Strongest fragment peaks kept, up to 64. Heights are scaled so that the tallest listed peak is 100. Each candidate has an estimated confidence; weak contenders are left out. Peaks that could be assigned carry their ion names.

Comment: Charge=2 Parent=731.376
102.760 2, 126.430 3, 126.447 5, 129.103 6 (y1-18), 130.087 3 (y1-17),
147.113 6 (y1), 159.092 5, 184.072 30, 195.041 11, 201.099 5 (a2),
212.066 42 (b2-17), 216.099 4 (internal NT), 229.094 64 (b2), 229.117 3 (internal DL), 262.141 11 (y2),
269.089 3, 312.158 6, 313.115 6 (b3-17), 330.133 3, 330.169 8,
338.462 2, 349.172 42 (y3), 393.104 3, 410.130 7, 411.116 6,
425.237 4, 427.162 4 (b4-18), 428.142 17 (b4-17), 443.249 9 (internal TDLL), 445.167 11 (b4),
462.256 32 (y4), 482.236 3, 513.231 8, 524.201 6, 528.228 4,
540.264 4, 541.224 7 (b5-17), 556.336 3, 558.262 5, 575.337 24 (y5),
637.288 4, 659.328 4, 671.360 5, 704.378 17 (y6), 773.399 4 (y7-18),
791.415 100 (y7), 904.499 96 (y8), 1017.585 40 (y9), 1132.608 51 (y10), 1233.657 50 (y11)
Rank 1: NNTDLLSEILSDK
Confidence in the match: firm
Other contenders: none
Modifications: none
Calculated mass: 1460.7359 Da
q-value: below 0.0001
Neutral mass: 1460.737 Da

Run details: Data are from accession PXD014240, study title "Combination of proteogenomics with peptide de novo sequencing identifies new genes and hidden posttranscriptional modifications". Sample organism: Sordaria macrospora. Mycelium ground in liquid nitrogen, buffer extraction, ethanol precipitation, trypsin or GluC digestion; fractionated peptides on Ultimate 3000 nanoLC with Q Exactive HF, or unfractionated on Orbitrap Fusion Lumos for label-free quantification and PRM; PEAKS searches. Sample conditions: strain: R19027 (wild type); genotype: wild type; genome: PRJNA391581; material: mycelium; time: 7 days; medium: BMM liquid medium; method: trypsin digestion, pH 8. The protease used was trypsin.